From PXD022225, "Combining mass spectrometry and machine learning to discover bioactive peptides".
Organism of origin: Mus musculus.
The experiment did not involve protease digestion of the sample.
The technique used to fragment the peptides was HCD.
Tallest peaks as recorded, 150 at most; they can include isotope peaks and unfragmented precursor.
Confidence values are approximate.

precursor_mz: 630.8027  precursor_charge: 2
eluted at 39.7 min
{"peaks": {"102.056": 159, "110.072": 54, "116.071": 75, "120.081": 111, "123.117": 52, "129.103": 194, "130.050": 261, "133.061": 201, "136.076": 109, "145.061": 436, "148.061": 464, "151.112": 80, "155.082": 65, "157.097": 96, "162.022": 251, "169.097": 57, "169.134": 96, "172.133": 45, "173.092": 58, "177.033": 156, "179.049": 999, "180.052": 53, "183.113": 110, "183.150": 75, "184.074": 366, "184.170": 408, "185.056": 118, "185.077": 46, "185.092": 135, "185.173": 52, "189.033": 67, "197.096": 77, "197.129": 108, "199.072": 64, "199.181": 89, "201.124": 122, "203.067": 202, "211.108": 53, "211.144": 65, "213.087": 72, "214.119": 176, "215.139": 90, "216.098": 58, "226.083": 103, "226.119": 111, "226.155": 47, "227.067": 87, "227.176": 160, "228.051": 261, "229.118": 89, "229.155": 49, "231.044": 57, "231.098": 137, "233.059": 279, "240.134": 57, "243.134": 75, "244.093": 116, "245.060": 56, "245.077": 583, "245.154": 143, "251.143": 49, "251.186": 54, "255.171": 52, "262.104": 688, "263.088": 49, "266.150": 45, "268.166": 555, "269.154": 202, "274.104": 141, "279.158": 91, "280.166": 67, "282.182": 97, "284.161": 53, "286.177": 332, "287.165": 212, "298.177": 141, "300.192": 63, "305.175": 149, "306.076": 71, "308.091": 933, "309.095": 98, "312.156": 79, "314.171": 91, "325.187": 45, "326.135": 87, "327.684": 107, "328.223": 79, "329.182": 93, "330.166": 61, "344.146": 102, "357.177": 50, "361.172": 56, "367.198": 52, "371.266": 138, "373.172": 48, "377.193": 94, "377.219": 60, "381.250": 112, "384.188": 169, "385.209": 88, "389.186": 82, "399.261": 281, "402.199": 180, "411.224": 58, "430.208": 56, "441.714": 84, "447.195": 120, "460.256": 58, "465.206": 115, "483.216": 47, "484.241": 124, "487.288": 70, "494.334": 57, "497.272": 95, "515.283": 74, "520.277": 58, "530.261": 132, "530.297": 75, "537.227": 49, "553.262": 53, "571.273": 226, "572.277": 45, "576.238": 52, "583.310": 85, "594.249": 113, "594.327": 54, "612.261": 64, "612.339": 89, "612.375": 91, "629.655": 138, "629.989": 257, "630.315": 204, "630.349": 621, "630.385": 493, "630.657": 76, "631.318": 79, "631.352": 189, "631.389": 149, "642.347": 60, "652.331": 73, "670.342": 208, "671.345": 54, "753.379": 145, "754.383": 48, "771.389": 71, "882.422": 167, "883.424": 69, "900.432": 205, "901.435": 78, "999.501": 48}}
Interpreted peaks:
- 102.056: E immonium
- 130.050: y1-H2O+
- 148.061: y1+
- 157.097: a2+
- 185.092: b2+
- 244.093: y2-H2O+
- 245.077: y2-NH3+
- 262.104: y2+
- 274.104: internal SGE
- 280.166: b3-H2O+
- 298.177: b3+
- 312.156: internal EVT-H2O
- 330.166: internal EVT
- 344.146: y3-NH3+
- 361.172: y3+
- 367.198: b4-H2O+
- 373.172: internal SGEV
- 385.209: b4+
- 484.241: internal PLSGE
- 553.262: b6-H2O+
- 571.273: b6+
- 572.277: b6+ isotope
- 583.310: internal PLSGEV
- 642.347: a7+
- 652.331: b7-H2O+
- 670.342: b7+
- 671.345: b7+ isotope
- 753.379: b8-H2O+
- 754.383: b8-H2O+ isotope
- 771.389: b8+
- 882.422: b9-H2O+
- 883.424: b9-H2O+ isotope
- 900.432: b9+
- 901.435: b9+ isotope
- 999.501: b10+
Plausible peptides:
* SPLSGEVTEVNE, probability 99%
Theoretical neutral mass: 1259.5881 Da
Precursor mass error: +2.2 ppm
Bonds covered: 9 of 11
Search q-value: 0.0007